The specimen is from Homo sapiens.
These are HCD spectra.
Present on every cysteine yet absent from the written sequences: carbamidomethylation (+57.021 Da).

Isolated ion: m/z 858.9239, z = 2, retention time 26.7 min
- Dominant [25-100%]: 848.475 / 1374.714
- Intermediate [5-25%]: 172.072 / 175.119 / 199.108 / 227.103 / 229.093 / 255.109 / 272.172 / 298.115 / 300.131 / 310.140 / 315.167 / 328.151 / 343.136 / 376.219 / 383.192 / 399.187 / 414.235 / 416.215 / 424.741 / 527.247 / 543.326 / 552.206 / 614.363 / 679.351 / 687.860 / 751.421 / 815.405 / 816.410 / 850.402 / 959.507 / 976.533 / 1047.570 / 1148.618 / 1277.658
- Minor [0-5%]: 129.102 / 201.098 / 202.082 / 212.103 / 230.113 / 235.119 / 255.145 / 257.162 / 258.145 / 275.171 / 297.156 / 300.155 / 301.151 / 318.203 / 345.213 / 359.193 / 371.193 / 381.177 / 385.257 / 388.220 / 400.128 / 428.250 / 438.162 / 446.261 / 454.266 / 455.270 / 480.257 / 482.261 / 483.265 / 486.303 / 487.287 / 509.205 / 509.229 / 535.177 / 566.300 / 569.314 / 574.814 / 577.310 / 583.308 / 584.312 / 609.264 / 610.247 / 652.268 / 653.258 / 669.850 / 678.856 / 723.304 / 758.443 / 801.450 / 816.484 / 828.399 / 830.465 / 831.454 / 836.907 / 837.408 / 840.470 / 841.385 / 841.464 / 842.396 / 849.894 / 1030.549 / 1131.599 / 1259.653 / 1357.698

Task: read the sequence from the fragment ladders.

The precursor m/z of 858.9239 at charge 2+ translates to a neutral mass of 1715.833 Da.

The y series goes from the C-terminus, and its starting value is water plus a proton (19.018):
y1 175.119: +156.101 = R
y2 272.172: +97.053 = P
y3 385.257: +113.085 = L/I
y4 486.303: +101.046 = T
y5 543.326: +57.023 = G
y6 614.363: +71.037 = A
y7 751.421: +137.058 = H
y8 848.475: +97.054 = P
y9 976.533: +128.058 = Q
y10 1047.570: +71.037 = A
y11 1148.618: +101.048 = T
y12 1277.658: +129.040 = E
y13 1374.714: +97.056 = P
The gap from the last y ion to the whole peptide (MH+) is 342.13, which corresponds to an unread stretch

b ladder (N-terminus first), start = proton (1.007):
b2 172.072: +171.065 = possibly G + N (order not shown)
b3 229.093: +57.021 = G
b4 343.136: +114.043 = N

Result: [171.065 Da]GNPETAQPHAGTLPR, incomplete where a mass is shown. Read L as L or I.

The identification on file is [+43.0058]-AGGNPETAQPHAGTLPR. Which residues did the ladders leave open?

[+43.0058]-AG accounts for the 171.065 gap (calc. 171.064).
The peptide's calculated mass is 1715.834 Da.

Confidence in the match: 0.99
Matched peaks:
ion	m/z
y8	848.475
y13	1374.714
y11	1148.618
y10	1047.570
b3	229.093
y9	976.533
y13++	687.860
y5	543.326
y1	175.119
int PET	328.151
y6	614.363
int PE	227.103
y2	272.172
b4	343.136
int PETAQ	527.247
int PET-H2O	310.140
y7	751.421
b2	172.072
int PETA	399.187
y12	1277.658
y8++	424.741
y13-NH3++	679.351
int PE-CO	199.108
y9-NH3	959.507
b6-NH3	552.206
int AQP	297.156
y2-NH3	255.145
y3	385.257
y11-NH3++	566.300
y13-H2O++	678.856
int AGT	230.113
int PHAGTL	577.310
y11++	574.814
int PH	235.119
int NP	212.103
y11-NH3	1131.599
y9-NH3++	480.257
b8-H2O	723.304
y8-NH3	831.454
y13-NH3	1357.698
a3	201.098
b7-H2O	652.268
b7-NH3	653.258
y12-H2O	1259.653
int TAQ	301.151
y4	486.303
y10-NH3	1030.549
y8-H2O	830.465